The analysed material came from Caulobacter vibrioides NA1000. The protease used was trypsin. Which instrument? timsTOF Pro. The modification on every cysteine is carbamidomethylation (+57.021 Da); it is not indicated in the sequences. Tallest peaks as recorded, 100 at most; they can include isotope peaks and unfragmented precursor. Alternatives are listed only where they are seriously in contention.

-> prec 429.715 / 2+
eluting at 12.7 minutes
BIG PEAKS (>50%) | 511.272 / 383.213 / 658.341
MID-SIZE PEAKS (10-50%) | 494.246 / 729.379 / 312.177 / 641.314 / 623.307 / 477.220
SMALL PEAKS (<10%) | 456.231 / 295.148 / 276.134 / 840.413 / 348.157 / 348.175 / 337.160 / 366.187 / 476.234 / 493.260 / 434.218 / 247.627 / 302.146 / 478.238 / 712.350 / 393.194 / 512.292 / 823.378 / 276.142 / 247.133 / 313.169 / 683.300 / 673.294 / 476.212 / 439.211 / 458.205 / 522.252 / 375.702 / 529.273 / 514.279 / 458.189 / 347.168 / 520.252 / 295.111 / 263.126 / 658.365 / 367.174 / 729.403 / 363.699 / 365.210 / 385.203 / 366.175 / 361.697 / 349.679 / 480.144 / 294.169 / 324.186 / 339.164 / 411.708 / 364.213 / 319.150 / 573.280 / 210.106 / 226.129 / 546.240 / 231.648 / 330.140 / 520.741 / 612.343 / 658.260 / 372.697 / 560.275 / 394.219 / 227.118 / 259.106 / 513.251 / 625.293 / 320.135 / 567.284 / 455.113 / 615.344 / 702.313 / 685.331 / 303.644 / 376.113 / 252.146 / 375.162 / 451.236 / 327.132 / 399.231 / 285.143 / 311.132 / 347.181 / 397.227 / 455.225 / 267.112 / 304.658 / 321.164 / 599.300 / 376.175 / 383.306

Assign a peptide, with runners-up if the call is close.
EAFQAHR (secure, 99%)

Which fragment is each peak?
511.272 y4, 383.213 y3, 658.341 y5, 494.246 y4-NH3, 729.379 y6, 312.177 y2, 641.314 y5-NH3, 295.148 y2-NH3, 276.134 int(FQ), 348.157 b3, 337.160 int(QAH), 366.187 y3-NH3, 493.260 y4-H2O, 247.627 y4-NH3^2, 712.350 y6-NH3, 476.212 b4, 458.205 b4-H2O, 347.168 int(AFQ), 294.169 y2-H2O, 330.140 b3-H2O, 321.164 y5-NH3^2

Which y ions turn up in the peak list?
y2, y3, y4, y5 and y6.